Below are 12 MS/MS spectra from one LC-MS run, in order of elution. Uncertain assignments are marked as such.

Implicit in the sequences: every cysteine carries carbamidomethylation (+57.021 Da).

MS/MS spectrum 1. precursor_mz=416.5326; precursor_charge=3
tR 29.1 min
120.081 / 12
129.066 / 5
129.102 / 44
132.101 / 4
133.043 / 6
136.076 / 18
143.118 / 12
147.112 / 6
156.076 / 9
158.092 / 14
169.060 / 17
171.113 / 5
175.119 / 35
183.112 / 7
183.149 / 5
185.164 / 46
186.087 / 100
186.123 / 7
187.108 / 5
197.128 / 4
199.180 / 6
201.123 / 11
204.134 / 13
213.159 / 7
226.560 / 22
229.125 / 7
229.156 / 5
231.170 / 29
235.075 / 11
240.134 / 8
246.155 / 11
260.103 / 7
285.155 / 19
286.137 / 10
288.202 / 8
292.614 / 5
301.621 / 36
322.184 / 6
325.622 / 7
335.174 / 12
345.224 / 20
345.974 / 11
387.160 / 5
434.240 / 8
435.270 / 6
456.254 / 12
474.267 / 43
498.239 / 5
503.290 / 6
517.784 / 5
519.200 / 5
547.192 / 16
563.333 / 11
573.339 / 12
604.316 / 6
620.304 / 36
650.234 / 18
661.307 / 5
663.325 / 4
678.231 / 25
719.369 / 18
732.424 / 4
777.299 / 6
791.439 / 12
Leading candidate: LINDMYGHER
Posterior probability: 90%
Could also be: n/a
Precursor error: -0.4 ppm; Neutral mass: 1246.576 Da; Order taken from the database: L1-D4, G7-E9
Ions assigned:
175.119  y1
498.239  y4
661.307  y5
456.254  b4
158.092  y1-NH3
199.180  a2
136.076  Y immonium

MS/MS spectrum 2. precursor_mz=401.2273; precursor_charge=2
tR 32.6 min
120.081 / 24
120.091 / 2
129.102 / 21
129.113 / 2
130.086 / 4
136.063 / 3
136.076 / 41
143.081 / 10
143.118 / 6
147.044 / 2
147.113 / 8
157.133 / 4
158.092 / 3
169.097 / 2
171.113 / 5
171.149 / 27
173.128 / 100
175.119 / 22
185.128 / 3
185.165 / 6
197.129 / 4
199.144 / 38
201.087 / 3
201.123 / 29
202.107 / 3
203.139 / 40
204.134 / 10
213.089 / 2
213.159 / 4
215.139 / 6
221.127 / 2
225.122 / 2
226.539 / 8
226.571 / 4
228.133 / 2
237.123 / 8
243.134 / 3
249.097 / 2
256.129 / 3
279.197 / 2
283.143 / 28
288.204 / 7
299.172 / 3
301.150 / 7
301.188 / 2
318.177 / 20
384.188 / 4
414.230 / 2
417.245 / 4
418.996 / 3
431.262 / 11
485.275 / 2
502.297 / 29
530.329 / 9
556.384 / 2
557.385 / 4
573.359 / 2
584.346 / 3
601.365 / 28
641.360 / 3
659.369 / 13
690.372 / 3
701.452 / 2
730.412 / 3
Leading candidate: AAELEIR
Posterior probability: 90%
Could also be: n/a
Precursor error: +1.0 ppm; Neutral mass: 800.440 Da; Order taken from the database: none
Ions assigned:
175.119  y1
288.204  y2
417.245  y3
530.329  y4
659.369  y5
730.412  y6
143.081  b2
158.092  y1-NH3
641.360  y5-H2O
129.113  R immonium

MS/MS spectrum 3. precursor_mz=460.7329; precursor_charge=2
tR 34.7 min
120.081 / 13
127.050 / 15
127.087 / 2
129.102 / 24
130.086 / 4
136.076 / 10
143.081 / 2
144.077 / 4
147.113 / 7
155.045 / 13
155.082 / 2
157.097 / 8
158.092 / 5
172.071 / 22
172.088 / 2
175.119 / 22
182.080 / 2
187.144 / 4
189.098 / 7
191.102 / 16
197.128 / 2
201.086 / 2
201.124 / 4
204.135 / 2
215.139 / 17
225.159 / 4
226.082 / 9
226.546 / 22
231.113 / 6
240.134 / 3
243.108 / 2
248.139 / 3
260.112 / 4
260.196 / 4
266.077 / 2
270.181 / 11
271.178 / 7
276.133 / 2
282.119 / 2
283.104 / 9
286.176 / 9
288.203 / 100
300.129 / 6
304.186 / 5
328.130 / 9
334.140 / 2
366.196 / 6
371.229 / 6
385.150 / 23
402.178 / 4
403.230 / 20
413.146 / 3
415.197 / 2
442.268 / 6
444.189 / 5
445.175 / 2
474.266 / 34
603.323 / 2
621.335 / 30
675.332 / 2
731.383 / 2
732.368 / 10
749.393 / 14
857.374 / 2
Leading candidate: GNQFADIR
Posterior probability: 99%
Could also be: n/a
Precursor error: +0.1 ppm; Neutral mass: 919.451 Da; Order taken from the database: G1-N2
Ions assigned:
175.119  y1
288.203  y2
403.230  y3
474.266  y4
621.335  y5
749.393  y6
172.071  b2
300.129  b3
158.092  y1-NH3
271.178  y2-NH3
603.323  y5-H2O
731.383  y6-H2O
732.368  y6-NH3
366.196  y6-H2O++
155.045  b2-NH3
282.119  b3-H2O
283.104  b3-NH3
144.077  a2
243.108  internal-NQ
248.139  internal-QF-CO
276.133  internal-QF
334.140  internal-FAD
120.081  F immonium

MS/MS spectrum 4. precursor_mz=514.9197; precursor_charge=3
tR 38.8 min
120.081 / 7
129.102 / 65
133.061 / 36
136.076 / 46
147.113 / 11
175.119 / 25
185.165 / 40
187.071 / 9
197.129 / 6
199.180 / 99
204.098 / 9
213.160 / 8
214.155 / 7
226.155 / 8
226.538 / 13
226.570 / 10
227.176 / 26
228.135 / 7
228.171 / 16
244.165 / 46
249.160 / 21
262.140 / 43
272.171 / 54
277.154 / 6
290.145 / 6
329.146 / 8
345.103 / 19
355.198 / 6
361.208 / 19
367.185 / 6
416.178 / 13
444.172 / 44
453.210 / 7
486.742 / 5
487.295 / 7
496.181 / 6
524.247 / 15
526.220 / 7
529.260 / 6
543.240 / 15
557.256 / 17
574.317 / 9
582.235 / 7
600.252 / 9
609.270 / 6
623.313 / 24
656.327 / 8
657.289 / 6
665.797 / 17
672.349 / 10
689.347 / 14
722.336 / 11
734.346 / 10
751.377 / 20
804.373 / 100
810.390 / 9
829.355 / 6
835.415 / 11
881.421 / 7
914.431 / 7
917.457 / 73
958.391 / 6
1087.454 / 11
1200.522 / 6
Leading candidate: VLNEDHYGLEEPK
Posterior probability: 99%
Could also be: n/a
Precursor error: +0.7 ppm; Neutral mass: 1541.737 Da; Order taken from the database: N3-D5, G8-E11
Ions assigned:
147.113  y1
244.165  y2
672.349  y6
835.415  y7
486.742  y8++
665.797  y11++
722.336  y12++
213.160  b2
129.102  y1-H2O
226.155  y2-H2O
355.198  y3-H2O
657.289  y11-NH3++
185.165  a2
136.076  Y immonium
Likely interfering peptide: LYQVAYDR [z=2] - y1 175.119, b2 277.154, y2 290.145, y3 453.210, y4 524.247, y5 623.313, y6 751.377, y7 914.431

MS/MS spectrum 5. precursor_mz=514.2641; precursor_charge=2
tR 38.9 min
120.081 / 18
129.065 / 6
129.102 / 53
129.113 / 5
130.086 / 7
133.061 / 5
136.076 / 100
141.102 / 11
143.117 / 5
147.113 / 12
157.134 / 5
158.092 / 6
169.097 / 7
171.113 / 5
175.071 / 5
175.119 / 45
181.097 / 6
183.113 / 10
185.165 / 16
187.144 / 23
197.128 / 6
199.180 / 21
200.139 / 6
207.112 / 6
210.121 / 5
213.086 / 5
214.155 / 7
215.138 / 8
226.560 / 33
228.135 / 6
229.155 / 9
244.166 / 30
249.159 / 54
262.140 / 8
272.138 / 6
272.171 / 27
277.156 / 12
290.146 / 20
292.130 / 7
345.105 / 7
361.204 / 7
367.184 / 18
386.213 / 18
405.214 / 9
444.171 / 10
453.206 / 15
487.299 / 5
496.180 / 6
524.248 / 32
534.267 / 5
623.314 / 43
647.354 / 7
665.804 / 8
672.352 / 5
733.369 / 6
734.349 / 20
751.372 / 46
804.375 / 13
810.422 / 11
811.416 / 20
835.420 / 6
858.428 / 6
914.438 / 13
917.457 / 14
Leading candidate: LYQVAYDR
Posterior probability: 99%
Could also be: n/a
Precursor error: +0.2 ppm; Neutral mass: 1026.514 Da; Order taken from the database: none
Ions assigned:
175.119  y1
290.146  y2
453.206  y3
524.248  y4
623.314  y5
751.372  y6
914.438  y7
277.156  b2
405.214  b3
158.092  y1-NH3
272.138  y2-H2O
733.369  y6-H2O
734.349  y6-NH3
367.184  y6-H2O++
249.159  a2
143.117  internal-VA-CO
171.113  internal-VA
200.139  internal-QV-CO
228.135  internal-QV
292.130  internal-YQ
129.113  R immonium
136.076  Y immonium

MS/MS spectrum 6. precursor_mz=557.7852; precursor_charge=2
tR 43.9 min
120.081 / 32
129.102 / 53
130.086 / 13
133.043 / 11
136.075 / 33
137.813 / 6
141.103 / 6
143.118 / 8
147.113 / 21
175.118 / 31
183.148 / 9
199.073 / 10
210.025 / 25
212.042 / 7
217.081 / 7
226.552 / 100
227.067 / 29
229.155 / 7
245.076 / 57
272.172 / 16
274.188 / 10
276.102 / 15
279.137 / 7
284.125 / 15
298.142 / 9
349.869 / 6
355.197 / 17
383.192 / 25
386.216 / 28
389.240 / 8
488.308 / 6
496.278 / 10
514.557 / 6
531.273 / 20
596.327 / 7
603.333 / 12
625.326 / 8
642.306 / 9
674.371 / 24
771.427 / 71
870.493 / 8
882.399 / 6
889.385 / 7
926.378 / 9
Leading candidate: EDVPADVIEK
Posterior probability: 99%
Could also be: n/a
Precursor error: +0.4 ppm; Neutral mass: 1113.556 Da; Order taken from the database: E1-D2, I8-E9
Ions assigned:
147.113  y1
389.240  y3
488.308  y4
603.333  y5
674.371  y6
771.427  y7
386.216  y7++
870.493  y8
245.076  b2
129.102  y1-H2O
130.086  y1-NH3
227.067  b2-H2O
217.081  a2
284.125  internal-PAD
383.192  internal-DVPA
496.278  internal-PADVI

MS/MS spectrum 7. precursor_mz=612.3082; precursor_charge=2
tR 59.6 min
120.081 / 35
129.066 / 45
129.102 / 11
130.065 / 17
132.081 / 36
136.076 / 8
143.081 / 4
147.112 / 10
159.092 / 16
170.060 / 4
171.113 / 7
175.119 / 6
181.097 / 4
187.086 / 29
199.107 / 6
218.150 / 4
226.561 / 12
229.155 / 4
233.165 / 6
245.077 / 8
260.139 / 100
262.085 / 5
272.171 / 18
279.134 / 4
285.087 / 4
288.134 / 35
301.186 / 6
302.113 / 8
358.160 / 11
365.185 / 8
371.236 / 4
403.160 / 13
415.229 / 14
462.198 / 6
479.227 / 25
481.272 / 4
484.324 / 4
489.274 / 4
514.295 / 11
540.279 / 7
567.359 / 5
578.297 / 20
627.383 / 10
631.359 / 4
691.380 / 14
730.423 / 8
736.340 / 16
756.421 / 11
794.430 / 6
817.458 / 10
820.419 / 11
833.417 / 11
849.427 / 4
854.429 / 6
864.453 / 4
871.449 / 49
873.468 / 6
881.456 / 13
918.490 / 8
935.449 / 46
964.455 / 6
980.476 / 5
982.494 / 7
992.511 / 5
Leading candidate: SGPTSYM[Oxidation]LVPR
Posterior probability: 90%
Could also be: n/a
Precursor error: +0.2 ppm; Neutral mass: 1222.602 Da; Order taken from the database: S1-G2
Ions assigned:
175.119  y1
272.171  y2
371.236  y3
484.324  y4
631.359  y5
794.430  y6
881.456  y7
982.494  y8
540.279  y9++
567.359  y5-CH4SO
730.423  y6-CH4SO
817.458  y7-CH4SO
136.076  Y immonium
Likely interfering peptide: TWDELVNM[Oxidation]AK [z=2] - y1 147.112, y2 218.150, b2 288.134, y3 365.185, b3 403.160, y4 479.227, y5 578.297, y6 691.380, y7 820.419, y8 935.449

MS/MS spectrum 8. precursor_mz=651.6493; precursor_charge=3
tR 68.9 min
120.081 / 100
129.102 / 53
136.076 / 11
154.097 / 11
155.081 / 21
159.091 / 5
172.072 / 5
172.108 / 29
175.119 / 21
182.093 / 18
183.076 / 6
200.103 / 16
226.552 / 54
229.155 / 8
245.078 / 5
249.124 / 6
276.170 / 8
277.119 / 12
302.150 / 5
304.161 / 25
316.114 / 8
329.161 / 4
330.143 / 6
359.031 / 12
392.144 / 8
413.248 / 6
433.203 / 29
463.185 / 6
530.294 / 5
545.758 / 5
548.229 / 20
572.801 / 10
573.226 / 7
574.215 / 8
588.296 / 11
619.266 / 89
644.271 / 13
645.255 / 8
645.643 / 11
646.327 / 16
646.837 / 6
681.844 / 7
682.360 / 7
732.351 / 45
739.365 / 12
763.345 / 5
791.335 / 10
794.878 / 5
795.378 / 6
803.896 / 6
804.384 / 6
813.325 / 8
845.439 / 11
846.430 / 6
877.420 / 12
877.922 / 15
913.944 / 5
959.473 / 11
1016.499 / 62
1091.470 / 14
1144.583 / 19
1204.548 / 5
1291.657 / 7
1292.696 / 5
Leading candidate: QAFEDAFKGNLIADEER
Posterior probability: 99%
Could also be: n/a
Precursor error: -0.8 ppm; Neutral mass: 1951.926 Da; Order taken from the database: Q1-A2, F3-E4, D5-A6
Ions assigned:
175.119  y1
304.161  y2
433.203  y3
548.229  y4
619.266  y5
732.351  y6
845.439  y7
959.473  y8
1016.499  y9
1144.583  y10
572.801  y10++
1291.657  y11
646.327  y11++
739.365  y13++
877.420  y15++
200.103  b2
794.878  y14-H2O++
795.378  y14-NH3++
182.093  b2-H2O
183.076  b2-NH3
329.161  b3-H2O
330.143  b3-NH3
573.226  b5-H2O
574.215  b5-NH3
644.271  b6-H2O
645.255  b6-NH3
791.335  b7-H2O
1091.470  b10-NH3
1204.548  b11-NH3
172.108  a2
645.643  precursor-H2O+++
172.072  internal-GN
245.078  internal-ED
249.124  internal-FE-CO
276.170  internal-FK
277.119  internal-FE
316.114  internal-EDA
392.144  internal-FED
413.248  internal-KGNL
463.185  internal-AFED
120.081  F immonium
877.922  y15++ isotope

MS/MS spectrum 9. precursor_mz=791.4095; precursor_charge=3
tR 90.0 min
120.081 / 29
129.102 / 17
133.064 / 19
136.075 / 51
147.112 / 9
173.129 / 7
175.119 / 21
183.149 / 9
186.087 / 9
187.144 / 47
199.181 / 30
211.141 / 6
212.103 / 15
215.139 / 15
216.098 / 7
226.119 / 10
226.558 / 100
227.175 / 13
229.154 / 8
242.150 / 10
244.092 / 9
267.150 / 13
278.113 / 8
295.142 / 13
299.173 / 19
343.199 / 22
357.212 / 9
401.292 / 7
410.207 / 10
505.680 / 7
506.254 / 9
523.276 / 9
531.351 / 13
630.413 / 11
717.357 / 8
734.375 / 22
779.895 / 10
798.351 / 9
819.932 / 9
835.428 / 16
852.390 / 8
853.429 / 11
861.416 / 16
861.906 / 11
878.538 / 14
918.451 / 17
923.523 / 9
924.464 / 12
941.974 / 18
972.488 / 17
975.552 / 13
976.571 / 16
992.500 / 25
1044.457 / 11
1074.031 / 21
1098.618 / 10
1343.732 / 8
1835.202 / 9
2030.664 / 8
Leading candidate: TIQYPNPQSSGTGYTFVTGLIK
Posterior probability: 99%
Could also be: n/a
Precursor error: +0.3 ppm; Neutral mass: 2371.207 Da; Order taken from the database: T1-I2, P5-N6, Q8-S9, S10-T12, G13-Y14, T15-F16, T18-G19
Ions assigned:
147.112  y1
187.144  y3++
531.351  y5
630.413  y6
878.538  y8
1098.618  y10
1343.732  y13
779.895  y15++
215.139  b2
343.199  b3
506.254  b4
717.357  b6
129.102  y1-H2O
819.932  y16-NH3++
924.464  b8-H2O
216.098  internal-GTG
120.081  F immonium
136.075  Y immonium

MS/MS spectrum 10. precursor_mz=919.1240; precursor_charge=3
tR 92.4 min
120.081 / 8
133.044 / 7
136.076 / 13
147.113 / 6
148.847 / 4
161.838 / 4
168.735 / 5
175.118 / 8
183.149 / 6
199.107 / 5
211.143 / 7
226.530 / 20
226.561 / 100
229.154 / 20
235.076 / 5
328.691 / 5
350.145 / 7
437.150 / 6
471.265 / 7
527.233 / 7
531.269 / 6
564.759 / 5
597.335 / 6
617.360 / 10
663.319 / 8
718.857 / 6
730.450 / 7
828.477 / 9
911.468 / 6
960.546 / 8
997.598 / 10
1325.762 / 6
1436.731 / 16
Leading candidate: SM[Oxidation]MAILLNDTNVPESYETLGSQVVK
Posterior probability: 75%
Could also be: SMM[Oxidation]AILLNDTNVPESYETLGSQVVK 15%
Neutral mass: 2754.350 Da
Ions assigned, assuming the first:
147.113  y1
617.360  y6
730.450  y7
960.546  y9
1436.731  y13
718.857  y13++
235.076  b2
437.150  b4
663.319  b6
229.154  y2-NH3
136.076  Y immonium

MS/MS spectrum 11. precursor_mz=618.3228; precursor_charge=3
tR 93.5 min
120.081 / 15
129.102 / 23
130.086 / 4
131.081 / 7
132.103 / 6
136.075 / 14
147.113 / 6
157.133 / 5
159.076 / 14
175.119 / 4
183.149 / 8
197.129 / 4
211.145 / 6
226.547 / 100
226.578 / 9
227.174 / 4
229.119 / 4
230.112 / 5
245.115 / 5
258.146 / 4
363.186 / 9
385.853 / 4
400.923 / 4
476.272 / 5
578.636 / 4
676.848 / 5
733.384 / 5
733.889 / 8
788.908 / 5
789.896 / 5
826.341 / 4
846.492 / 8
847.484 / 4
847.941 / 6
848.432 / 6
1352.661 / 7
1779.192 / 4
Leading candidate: TGTQIDDYLKEILSEK
Posterior probability: 90%
Could also be: n/a
Precursor error: -0.0 ppm; Neutral mass: 1851.947 Da; Order taken from the database: T1-G2, T3-Q4, D6-L9, K10-I12, S14-E15
Ions assigned:
147.113  y1
363.186  y3
476.272  y4
846.492  y7
676.848  y11++
733.384  y12++
847.941  y14++
159.076  b2
129.102  y1-H2O
130.086  y1-NH3
258.146  y2-H2O
788.908  y13-NH3++
131.081  a2
136.075  Y immonium

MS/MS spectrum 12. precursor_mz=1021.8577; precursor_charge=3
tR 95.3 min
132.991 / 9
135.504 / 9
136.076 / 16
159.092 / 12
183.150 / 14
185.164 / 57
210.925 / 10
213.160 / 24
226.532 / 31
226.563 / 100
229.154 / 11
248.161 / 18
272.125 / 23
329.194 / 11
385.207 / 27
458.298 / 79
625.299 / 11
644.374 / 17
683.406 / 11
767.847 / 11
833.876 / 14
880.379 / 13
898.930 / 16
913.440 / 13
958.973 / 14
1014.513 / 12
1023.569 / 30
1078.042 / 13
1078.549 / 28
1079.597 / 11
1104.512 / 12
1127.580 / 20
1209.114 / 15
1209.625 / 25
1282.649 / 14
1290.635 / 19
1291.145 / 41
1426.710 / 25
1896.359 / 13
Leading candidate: IVDGVYYVGVNDRDTHLFENIWPLTK
Posterior probability: 90%
Could also be: n/a
Precursor error: +0.4 ppm; Neutral mass: 3062.551 Da; Order taken from the database: I1-V2, D3-G4, G9-L17, F18-I21, P23-L24, T25-K26
Ions assigned:
248.161  y2
458.298  y4
644.374  y5
1078.042  y18++
1127.580  y19++
1209.114  y20++
1290.635  y21++
213.160  b2
385.207  b4
958.973  b17++
185.164  a2
272.125  internal-VDG
136.076  Y immonium
159.092  W immonium
1078.549  y18++ isotope
1209.625  y20++ isotope
1291.145  y21++ isotope

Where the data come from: This sample is of Fervidobacterium changbaicum origin. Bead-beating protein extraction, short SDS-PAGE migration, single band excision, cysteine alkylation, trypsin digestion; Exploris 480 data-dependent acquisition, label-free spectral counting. Conditions of this sample: strain: CBS-1; genome: CP026721. Protease used: trypsin. Mass spectrometer used: Orbitrap Exploris 480.